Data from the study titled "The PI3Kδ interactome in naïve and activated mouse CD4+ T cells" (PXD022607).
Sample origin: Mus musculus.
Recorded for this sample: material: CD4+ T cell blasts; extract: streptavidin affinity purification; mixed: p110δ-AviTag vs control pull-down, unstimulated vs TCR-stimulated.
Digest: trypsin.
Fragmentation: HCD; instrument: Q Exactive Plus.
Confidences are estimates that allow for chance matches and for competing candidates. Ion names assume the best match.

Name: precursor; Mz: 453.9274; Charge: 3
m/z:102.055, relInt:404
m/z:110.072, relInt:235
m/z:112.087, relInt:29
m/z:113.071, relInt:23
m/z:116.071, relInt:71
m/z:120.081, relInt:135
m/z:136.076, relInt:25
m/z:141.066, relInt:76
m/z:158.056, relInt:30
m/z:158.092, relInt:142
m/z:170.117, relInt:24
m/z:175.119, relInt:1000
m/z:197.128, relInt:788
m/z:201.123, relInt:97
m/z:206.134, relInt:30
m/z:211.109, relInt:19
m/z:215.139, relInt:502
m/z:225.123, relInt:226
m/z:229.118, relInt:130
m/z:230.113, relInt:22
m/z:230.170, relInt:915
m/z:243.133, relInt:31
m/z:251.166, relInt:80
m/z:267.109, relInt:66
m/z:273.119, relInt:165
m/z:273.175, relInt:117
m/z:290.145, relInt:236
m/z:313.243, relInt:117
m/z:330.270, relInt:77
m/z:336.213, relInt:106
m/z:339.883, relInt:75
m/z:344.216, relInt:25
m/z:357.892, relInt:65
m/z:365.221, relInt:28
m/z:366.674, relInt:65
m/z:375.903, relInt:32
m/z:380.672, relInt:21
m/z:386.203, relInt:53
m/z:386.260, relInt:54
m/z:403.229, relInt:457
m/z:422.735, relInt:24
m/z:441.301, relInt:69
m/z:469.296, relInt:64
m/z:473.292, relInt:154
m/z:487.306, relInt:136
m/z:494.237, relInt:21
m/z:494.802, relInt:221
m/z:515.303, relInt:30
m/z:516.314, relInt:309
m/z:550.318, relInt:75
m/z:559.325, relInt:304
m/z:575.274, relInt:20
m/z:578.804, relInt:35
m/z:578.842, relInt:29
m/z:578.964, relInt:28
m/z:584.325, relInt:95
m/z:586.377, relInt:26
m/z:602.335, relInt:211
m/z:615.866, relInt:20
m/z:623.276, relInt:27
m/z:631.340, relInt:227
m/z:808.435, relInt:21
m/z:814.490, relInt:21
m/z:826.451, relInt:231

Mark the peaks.
175.119 y1, 290.145 y2, 403.229 y3, 516.314 y4, 631.340 y5, 494.802 y6^2+, 559.325 y7^2+, 615.866 y8^2+, 243.133 b2, 365.221 b4^2+, 422.735 b5^2+, 158.092 y1-17, 273.119 y2-17, 386.203 y3-17, 550.318 y7-18^2+, 225.123 b2-18, 826.451 b5-18, 584.325 b8-18^2+, 102.055 a1, 215.139 a2, 201.123 int DL-28, 229.118 int DL, 469.296 int EK[TMT6plex]-18, 473.292 int K[TMT6plex]D, 487.306 int EK[TMT6plex], 586.377 int K[TMT6plex]DL, 602.335 int EK[TMT6plex]D, 112.087 Imm-R-17, 230.170 whole tag

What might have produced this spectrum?
ELEK[TMT6plex]DLIDR
Certainty: 99%

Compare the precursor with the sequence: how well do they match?
m/z (calc) = 453.9276; error = -0.3 ppm.